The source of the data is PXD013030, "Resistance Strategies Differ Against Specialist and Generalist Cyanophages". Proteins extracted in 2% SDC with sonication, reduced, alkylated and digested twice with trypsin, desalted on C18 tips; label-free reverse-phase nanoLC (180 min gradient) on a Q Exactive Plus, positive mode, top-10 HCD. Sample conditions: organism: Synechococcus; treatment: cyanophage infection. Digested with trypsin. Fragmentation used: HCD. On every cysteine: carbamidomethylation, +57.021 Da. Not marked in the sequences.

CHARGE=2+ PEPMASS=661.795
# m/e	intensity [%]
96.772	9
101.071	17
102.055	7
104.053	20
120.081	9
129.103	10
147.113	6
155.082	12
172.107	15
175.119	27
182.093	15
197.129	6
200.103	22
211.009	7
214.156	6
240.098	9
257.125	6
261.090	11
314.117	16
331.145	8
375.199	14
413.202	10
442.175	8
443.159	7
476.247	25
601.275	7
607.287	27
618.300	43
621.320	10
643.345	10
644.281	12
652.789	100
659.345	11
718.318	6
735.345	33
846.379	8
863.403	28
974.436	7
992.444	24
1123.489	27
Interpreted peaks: 175.119: y1 +R, 375.199: y3 +AE, 476.247: y4 +T, 607.287: y5 +M, 735.345: y6 +Q, 863.403: y7 +Q, 992.444: y8 +E, 1123.489: y9 +M, 200.103: b2 +QA, 331.145: b3 +M, 718.318: y6-NH3, 846.379: y7-NH3, 974.436: y8-H2O, 182.093: b2-H2O, 314.117: b3-NH3, 442.175: b4-H2O, 443.159: b4-NH3, 101.071: a1, 172.107: a2, 652.789: precursor-H2O^2+, 257.125: internal-QQ, 261.090: internal-ME, 102.055: E immonium, 104.053: M immonium
Rank 1: QAMEQQMTAER
Estimated probability: 99%
Modifications: none | Molecular formula: C51H87N17O20S2 | Intensity explained: 73% | Cleavages seen: 8 of 10 | Precursor neutral mass: 1321.575 Da | Peptide ends: one end was not made by the enzyme